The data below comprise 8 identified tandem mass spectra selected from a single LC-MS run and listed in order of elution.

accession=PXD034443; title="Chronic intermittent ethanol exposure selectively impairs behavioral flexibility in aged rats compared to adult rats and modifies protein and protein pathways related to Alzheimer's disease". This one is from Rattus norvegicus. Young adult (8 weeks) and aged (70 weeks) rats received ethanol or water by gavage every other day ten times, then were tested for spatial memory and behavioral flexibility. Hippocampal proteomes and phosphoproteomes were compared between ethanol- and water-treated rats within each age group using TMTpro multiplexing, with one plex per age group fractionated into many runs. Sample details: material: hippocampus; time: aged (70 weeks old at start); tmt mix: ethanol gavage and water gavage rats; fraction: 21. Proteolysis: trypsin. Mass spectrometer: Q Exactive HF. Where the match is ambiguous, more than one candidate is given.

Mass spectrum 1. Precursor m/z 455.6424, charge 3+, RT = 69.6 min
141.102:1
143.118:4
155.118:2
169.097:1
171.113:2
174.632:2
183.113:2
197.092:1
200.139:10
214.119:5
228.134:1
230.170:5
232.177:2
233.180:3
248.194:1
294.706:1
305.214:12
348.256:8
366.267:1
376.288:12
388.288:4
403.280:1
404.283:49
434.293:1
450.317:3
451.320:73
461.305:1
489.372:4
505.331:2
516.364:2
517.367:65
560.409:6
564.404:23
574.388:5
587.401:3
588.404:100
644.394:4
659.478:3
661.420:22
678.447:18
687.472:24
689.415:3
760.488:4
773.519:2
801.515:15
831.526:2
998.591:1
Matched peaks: 451.32 y1 +K(tmtpro), 564.40 y2 +L, 678.45 y3 +N, 404.28 b1 +(tmtpro)-V, 517.37 b2 +I, 588.40 b3 +A, 687.47 b4 +V, 801.52 b5 +N, 434.29 y1-NH3, 661.42 y3-NH3, 760.49 y4-NH3, 831.53 y5-NH3, 376.29 a1, 489.37 a2, 560.41 a3, 659.48 a4, 773.52 a5, 143.12 int AV-CO, 171.11 int AV, 200.14 int NL-CO, 214.12 int VN, 228.13 int NL, 305.21 tag ion
Best hit: (tmtpro)-VIAVNLK(tmtpro) (high)
Modified residues: a TMTpro tag on the N-terminus and a TMTpro tag on K7 | Theoretical neutral mass: 1363.9048 Da | Precursor error: +0.4 ppm | Order not shown by the fragments: none

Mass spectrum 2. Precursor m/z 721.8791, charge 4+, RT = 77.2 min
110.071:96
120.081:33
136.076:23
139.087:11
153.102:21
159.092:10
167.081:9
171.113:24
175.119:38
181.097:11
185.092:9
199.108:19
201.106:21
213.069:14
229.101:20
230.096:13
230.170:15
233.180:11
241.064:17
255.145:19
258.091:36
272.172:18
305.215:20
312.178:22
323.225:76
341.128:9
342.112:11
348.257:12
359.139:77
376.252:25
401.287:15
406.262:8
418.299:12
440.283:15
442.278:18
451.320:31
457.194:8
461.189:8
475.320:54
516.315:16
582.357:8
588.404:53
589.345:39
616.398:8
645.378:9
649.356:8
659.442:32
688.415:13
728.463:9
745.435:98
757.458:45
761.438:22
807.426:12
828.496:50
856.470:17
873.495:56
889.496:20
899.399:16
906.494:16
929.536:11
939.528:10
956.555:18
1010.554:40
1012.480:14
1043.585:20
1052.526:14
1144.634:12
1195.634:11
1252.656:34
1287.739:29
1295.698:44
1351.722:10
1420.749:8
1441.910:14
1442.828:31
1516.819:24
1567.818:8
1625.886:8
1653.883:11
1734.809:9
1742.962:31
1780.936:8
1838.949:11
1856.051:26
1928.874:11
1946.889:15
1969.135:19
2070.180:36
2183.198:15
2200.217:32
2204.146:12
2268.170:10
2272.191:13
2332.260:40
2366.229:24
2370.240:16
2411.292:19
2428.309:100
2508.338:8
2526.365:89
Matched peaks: 175.12 y1 +R, 272.17 y2 +P, 442.28 y4 +GL, 589.35 y5 +F, 688.42 y6 +V, 745.44 y7 +G, 873.50 y8 +Q, 1010.55 y9 +H, 1195.63 y11 +GQ, 1252.66 y12 +G, 1351.72 y13 +V, 807.43 y23(3+), 255.15 y2-NH3, 856.47 y8-NH3, 1420.75 y14-H2O, 2204.15 y21-H2O, 457.19 int PPMM, 461.19 int PMMT, 110.07 immonium H, 120.08 immonium F, 305.22 tag ion
Best hit: (tmtpro)-C(cam)PTPPMMTLISVGGQHQGVFGLPR (high)
Modified residues: a TMTpro tag on the N-terminus and carbamidomethylation on C1 | Theoretical neutral mass: 2883.4882 Da | Precursor error: -0.3 ppm | Order not shown by the fragments: P2-S11, G14-Q15, G21-L22

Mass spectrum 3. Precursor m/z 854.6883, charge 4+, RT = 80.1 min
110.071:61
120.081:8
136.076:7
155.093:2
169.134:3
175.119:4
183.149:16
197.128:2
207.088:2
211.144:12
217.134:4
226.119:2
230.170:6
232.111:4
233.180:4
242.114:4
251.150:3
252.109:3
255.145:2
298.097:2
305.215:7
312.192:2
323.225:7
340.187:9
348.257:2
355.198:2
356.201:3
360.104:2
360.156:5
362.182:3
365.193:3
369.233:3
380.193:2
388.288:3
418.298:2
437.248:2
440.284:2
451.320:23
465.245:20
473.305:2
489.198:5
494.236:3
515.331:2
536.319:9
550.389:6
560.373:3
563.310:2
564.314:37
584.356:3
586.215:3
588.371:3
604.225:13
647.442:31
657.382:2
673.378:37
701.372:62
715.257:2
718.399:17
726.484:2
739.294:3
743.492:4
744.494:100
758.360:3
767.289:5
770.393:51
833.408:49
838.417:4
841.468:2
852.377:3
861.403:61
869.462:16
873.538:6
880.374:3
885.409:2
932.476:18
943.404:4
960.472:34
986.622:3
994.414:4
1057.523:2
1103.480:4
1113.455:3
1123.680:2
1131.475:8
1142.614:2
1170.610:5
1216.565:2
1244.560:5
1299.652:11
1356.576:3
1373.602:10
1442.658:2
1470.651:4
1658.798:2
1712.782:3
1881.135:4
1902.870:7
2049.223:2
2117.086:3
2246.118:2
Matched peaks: 451.32 y1 +K(tmtpro), 550.39 y2 +V, 647.44 y3 +P, 744.49 y4 +P, 873.54 y5 +E, 986.62 y6 +L, 1123.68 y7 +H, 2117.09 y15, 2246.12 y16 +E, 465.25 b1 +(tmtpro)-C(cam), 564.31 b2 +V, 701.37 b3 +H, 861.40 b4 +C(cam), 960.47 b5 +V, 1057.52 b6 +P, 1170.61 b7 +L, 1299.65 b8 +E, 1658.80 b11 +PFD, 1902.87 b13 +ED, 726.48 y4-H2O, 437.25 a1, 536.32 a2, 673.38 a3, 833.41 a4, 932.48 a5, 1142.61 a7, 169.13 int VP-CO, 183.15 int PL-CO, 197.13 int VP, 211.14 int PL, 251.15 int HL, 252.11 int NH, 298.10 int HC(cam), 340.19 int PLE, 360.10 int DED, 360.16 int PFD, 362.18 int HLE-H2O, 365.19 int LNH, 380.19 int HLE, 489.20 int EPFD, 494.24 int NHLE, 604.23 int PFDED, 767.29 int PFDEDY, 110.07 immonium H, 120.08 immonium F, 136.08 immonium Y, 305.22 tag ion
Best hit: (tmtpro)-C(cam)VHC(cam)VPLEPFDEDYLNHLEPPVK(tmtpro) (high)
Modified residues: a TMTpro tag on the N-terminus, carbamidomethylation on C1, carbamidomethylation on C4 and a TMTpro tag on K23 | Theoretical neutral mass: 3414.7238 Da | Precursor error: +0.1 ppm | Order not shown by the fragments: P9-D11, E12-D13, Y14-N16

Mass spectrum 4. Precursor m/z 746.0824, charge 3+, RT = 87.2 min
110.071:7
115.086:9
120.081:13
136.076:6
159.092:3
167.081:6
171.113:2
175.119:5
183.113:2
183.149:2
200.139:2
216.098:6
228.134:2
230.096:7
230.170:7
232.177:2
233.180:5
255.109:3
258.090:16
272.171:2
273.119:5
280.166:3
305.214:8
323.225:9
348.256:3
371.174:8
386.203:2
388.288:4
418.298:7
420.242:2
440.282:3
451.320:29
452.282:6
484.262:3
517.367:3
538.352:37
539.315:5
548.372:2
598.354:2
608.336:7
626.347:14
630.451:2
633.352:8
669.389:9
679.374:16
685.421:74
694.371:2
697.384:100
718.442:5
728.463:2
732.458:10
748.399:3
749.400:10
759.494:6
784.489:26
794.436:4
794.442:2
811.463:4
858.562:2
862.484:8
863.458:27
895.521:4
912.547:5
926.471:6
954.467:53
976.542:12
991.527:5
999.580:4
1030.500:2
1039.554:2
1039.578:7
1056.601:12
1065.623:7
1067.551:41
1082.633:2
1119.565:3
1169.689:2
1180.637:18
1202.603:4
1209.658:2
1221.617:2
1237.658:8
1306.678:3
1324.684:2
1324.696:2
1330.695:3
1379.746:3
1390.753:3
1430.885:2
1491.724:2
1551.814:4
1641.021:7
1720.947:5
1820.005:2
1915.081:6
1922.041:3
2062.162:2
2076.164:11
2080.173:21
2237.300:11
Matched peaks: 451.32 y1 +K(tmtpro), 538.35 y2 +S, 685.42 y3 +F, 784.49 y4 +V, 912.55 y5 +Q, 999.58 y6 +S, 1056.60 y7 +G, 1169.69 y8 +L, 452.28 b1 +(tmtpro)-F, 539.32 b2 +S, 626.35 b3 +S, 697.38 b4 +A, 794.44 b5 +P, 954.47 b6 +C(cam), 1067.55 b7 +L, 1180.64 b8 +L, 1237.66 b9 +G, 1324.68 b10 +S, 1551.81 b12 +QV, 895.52 y5-NH3, 1039.58 y7-NH3, 608.34 b3-H2O, 679.37 b4-H2O, 1306.68 b10-H2O, 598.35 a3, 669.39 a4, 926.47 a6, 1039.55 a7, 1209.66 a9, 171.11 int LG, 200.14 int QV-CO, 216.10 int SQ, 228.13 int QV, 230.10 int PC(cam)-CO, 255.11 int GSQ-H2O, 258.09 int PC(cam), 273.12 int GSQ, 371.17 int PC(cam)L, 386.20 int LGSQ, 484.26 int PC(cam)LL, 120.08 immonium F, 305.21 tag ion
Best hit: (tmtpro)-FSSAPC(cam)LLGSQVFSK(tmtpro) (high)
Modified residues: a TMTpro tag on the N-terminus, carbamidomethylation on C6 and a TMTpro tag on K15 | Theoretical neutral mass: 2235.2219 Da | Precursor error: +1.6 ppm | Order not shown by the fragments: none

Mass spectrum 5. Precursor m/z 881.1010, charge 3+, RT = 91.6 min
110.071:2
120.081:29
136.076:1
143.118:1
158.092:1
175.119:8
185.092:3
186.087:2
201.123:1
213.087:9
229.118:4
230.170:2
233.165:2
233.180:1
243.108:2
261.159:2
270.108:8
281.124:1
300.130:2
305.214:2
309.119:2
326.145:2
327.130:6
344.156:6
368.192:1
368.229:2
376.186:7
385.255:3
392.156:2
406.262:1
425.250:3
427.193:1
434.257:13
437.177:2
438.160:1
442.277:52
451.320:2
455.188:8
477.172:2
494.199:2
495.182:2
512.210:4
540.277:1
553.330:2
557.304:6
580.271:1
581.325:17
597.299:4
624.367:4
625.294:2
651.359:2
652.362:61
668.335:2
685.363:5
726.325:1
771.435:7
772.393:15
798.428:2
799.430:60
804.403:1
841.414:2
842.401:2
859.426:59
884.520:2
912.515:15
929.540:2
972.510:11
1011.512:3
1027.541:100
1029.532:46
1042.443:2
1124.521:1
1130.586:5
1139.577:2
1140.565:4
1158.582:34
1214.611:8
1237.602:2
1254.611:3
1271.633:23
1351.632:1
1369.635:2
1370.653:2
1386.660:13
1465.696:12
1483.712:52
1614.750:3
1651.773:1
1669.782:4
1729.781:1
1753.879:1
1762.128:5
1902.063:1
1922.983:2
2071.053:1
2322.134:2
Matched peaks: 175.12 y1 +R, 385.26 y3 +PL, 442.28 y4 +G, 557.30 y5 +D, 685.36 y6 +Q, 772.39 y7 +S, 859.43 y8 +S, 972.51 y9 +I, 1029.53 y10 +G, 1214.61 y12 +GQ, 1271.63 y13 +G, 1386.66 y14 +D, 1483.71 y15 +P, 1614.75 y16 +M, 1729.78 y17 +D, 434.26 b1 +(tmtpro)-E, 581.33 b2 +F, 652.36 b3 +A, 799.43 b4 +F, 912.52 b5 +L, 1027.54 b6 +D, 1158.58 b7 +M, 1370.65 b9 +PD, 1669.78 b13, 158.09 y1-NH3, 368.23 y3-NH3, 425.25 y4-NH3, 540.28 y5-NH3, 668.34 y6-NH3, 841.41 y8-H2O, 842.40 y8-NH3, 1011.51 y10-H2O, 1139.58 y11-H2O, 1254.61 y13-NH3, 1369.64 y14-NH3, 1465.70 y15-H2O, 1140.57 b7-H2O, 1651.77 b13-H2O, 406.26 a1, 553.33 a2, 624.37 a3, 771.44 a4, 884.52 a5, 1130.59 a7, 185.09 int PD-CO, 186.09 int GQ, 201.12 int IS, 213.09 int PD, 229.12 int LD, 233.17 int FL-CO, 243.11 int GGQ, 261.16 int FL, 270.11 int PDG, 300.13 int GGQG, 327.13 int PDGG, 376.19 int FLD, 455.19 int PDGGQ, 512.21 int PDGGQG, 120.08 immonium F, 305.21 tag ion
Best hit: (tmtpro)-EFAFLDMPDGGQGISSQDGPLR (high)
Modified residues: a TMTpro tag on the N-terminus | Theoretical neutral mass: 2640.2815 Da | Precursor error: -0.1 ppm | Order not shown by the fragments: G11-Q12, P20-L21

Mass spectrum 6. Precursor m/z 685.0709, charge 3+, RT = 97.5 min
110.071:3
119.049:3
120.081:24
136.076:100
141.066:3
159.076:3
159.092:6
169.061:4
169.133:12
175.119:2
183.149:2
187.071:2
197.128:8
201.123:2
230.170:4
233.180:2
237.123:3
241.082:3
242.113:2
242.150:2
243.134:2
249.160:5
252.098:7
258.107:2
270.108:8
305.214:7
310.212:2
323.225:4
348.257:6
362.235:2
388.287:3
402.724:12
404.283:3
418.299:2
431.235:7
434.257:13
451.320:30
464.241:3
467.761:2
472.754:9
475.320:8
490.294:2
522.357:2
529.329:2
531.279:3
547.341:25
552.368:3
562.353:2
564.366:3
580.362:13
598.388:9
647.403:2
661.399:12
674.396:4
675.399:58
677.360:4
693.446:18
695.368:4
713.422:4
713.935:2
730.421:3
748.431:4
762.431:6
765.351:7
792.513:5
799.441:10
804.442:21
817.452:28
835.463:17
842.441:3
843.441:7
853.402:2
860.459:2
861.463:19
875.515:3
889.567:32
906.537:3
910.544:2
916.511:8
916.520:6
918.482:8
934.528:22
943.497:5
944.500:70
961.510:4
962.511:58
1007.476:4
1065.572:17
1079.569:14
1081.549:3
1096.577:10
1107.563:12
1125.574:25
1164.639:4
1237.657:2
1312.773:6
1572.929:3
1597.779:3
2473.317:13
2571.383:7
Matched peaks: 451.32 y1 +K(tmtpro), 580.36 y2 +E, 693.45 y3 +L, 792.51 y4 +V, 889.57 y5 +P, 362.24 b1 +(tmtpro)-G, 475.32 b2 +L, 661.40 b3 +W, 748.43 b4 +S, 835.46 b5 +S, 934.53 b6 +V, 1065.57 b7 +M, 1164.64 b8 +V, 562.35 y2-H2O, 730.42 b4-H2O, 817.45 b5-H2O, 916.52 b6-H2O, 906.54 a6, 310.21 int PVL, 159.09 immonium W, 305.21 tag ion
Best hit: (tmtpro)-GLWSSVMVPVLEK(tmtpro) (high)
Modified residues: a TMTpro tag on the N-terminus and a TMTpro tag on K13 | Theoretical neutral mass: 2052.1939 Da | Precursor error: -1.5 ppm | Order not shown by the fragments: none

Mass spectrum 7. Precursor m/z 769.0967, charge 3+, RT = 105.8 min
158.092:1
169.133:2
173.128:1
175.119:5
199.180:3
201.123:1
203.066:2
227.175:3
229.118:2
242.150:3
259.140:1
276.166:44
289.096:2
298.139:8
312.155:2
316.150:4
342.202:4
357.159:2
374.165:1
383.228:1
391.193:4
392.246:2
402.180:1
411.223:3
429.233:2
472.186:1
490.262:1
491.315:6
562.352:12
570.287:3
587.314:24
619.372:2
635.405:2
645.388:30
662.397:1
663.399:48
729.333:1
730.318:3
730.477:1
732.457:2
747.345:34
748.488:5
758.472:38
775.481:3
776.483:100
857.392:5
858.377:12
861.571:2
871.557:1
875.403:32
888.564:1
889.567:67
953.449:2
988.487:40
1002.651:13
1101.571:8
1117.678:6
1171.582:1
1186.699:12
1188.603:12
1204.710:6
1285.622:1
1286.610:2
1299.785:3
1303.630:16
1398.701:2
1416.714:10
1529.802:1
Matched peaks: 175.12 y1 +R, 276.17 y2 +T, 391.19 y3 +D, 490.26 y4 +V, 587.31 y5 +P, 747.35 y6 +C(cam), 875.40 y7 +Q, 988.49 y8 +L, 1101.57 y9 +L, 1188.60 y10 +S, 1303.63 y11 +D, 1416.71 y12 +L, 1529.80 y13 +I, 392.25 b1 +(tmtpro)-S, 491.32 b2 +V, 562.35 b3 +A, 663.40 b4 +T, 776.48 b5 +L, 889.57 b6 +I, 1002.65 b7 +L, 1117.68 b8 +D, 1204.71 b9 +S, 158.09 y1-NH3, 259.14 y2-NH3, 374.17 y3-NH3, 570.29 y5-NH3, 729.33 y6-H2O, 730.32 y6-NH3, 857.39 y7-H2O, 858.38 y7-NH3, 1171.58 y10-NH3, 1285.62 y11-H2O, 1286.61 y11-NH3, 1398.70 y12-H2O, 645.39 b4-H2O, 758.47 b5-H2O, 871.56 b6-H2O, 1186.70 b9-H2O, 1299.79 b10-H2O, 635.41 a4, 748.49 a5, 861.57 a6, 173.13 int SL-CO, 199.18 int LI-CO, 201.12 int SL, 203.07 int DS, 227.18 int LI, 229.12 int LD, 242.15 int LQ, 289.10 int QC(cam), 298.14 int LDS-H2O, 312.16 int PVD, 316.15 int LDS, 342.20 int ILD, 357.16 int C(cam)PV, 402.18 int LQC(cam), 429.23 int ILDS, 472.19 int C(cam)PVD
Best hit: (tmtpro)-SVATLILDSLLQC(cam)PVDTR (high)
Modified residues: a TMTpro tag on the N-terminus and carbamidomethylation on C13 | Theoretical neutral mass: 2304.2684 Da | Precursor error: -0.0 ppm | Order not shown by the fragments: none

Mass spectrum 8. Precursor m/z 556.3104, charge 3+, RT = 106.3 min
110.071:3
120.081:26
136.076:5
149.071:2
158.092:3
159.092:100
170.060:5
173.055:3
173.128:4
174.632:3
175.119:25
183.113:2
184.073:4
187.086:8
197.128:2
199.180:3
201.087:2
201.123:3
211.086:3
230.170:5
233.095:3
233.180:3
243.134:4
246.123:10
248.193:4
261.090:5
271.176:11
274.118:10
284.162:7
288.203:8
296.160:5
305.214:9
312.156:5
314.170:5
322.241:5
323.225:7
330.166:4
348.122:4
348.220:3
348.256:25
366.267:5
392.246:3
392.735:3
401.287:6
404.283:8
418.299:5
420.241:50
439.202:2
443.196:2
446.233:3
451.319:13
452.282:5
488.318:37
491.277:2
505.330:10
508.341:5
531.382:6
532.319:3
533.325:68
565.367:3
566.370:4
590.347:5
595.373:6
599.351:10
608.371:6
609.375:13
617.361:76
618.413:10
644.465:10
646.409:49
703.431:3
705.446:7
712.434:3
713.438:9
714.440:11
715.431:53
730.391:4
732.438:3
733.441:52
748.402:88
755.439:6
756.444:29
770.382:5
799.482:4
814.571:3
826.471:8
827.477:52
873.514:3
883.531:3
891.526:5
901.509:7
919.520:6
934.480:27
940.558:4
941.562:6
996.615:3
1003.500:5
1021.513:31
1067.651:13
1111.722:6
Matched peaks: 175.12 y1 +R, 288.20 y2 +I, 401.29 y3 +I, 488.32 y4 +S, 617.36 y5 +E, 748.40 y6 +M, 934.48 y7 +W, 1021.51 y8 +S, 420.24 b1 +(tmtpro)-D, 533.33 b2 +L, 646.41 b3 +L, 733.44 b4 +S, 919.52 b5 +W, 158.09 y1-NH3, 271.18 y2-NH3, 599.35 y5-H2O, 730.39 y6-H2O, 1003.50 y8-H2O, 715.43 b4-H2O, 901.51 b5-H2O, 392.25 a1, 505.33 a2, 618.41 a3, 705.45 a4, 891.53 a5, 173.13 int LS-CO, 183.11 int LS-H2O, 201.12 int LS, 233.10 int ME-CO, 246.12 int SW-CO, 261.09 int ME, 274.12 int SW, 312.16 int ESI-H2O, 330.17 int ESI, 348.12 int MES, 159.09 immonium W, 305.21 tag ion
Best hit: (tmtpro)-DLLSWMESIIR (high)
Modified residues: a TMTpro tag on the N-terminus | Theoretical neutral mass: 1665.9085 Da | Precursor error: +0.5 ppm | Order not shown by the fragments: none